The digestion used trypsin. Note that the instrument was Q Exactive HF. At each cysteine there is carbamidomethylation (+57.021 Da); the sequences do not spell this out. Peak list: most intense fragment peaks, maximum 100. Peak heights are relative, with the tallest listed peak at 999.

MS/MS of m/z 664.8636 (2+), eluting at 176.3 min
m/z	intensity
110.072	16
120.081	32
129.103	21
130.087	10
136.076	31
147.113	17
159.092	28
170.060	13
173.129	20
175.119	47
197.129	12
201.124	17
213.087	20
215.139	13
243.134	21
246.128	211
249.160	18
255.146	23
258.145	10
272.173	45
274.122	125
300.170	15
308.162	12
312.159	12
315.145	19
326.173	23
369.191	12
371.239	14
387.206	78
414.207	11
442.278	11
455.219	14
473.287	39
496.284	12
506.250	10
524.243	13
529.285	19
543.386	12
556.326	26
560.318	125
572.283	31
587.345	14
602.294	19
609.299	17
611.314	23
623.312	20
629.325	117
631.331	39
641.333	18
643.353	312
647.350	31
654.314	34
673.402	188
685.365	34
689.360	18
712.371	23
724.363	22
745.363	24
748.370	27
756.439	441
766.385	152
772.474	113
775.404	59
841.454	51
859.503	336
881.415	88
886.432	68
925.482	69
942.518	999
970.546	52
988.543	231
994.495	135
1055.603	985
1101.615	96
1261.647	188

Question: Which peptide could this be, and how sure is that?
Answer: CIIWLSNAVPR
Estimated probability: 99%
Other contenders: none

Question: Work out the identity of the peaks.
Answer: {"imm W": 159.092, "LS-CO internal": 173.129, "y1": 175.119, "VP internal": 197.129, "LS internal": 201.124, "a2": 246.128, "y2-NH3": 255.146, "y2": 272.173, "b2": 274.122, "IW internal": 300.170, "y3": 371.239, "b3": 387.206, "y4": 442.278, "y5": 556.326, "y6": 643.353, "y7": 756.439, "y8": 942.518, "y9": 1055.603}
Likely also present: WQVVDTPGILDHPLEDR [z=3] - b2 315.145, y5 629.325, y6 766.385, y7 881.415, y8 994.495